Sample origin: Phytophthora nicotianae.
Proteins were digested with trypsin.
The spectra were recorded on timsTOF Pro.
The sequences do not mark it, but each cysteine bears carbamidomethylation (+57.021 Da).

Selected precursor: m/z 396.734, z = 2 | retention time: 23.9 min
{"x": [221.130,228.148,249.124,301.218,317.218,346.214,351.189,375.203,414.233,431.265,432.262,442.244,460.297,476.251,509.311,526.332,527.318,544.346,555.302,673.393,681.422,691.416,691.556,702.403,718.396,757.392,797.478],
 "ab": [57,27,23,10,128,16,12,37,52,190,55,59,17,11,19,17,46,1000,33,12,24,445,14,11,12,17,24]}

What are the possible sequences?
* TFLNLGK - high, 98%

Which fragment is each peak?
y3 at 317.22, y4 at 431.27, y5 at 544.35, y6 at 691.42, y6++ at 346.21, b2 at 249.12, b4 at 476.25, y4-NH3 at 414.23, y5-NH3 at 527.32, a2 at 221.13, int. FLN at 375.20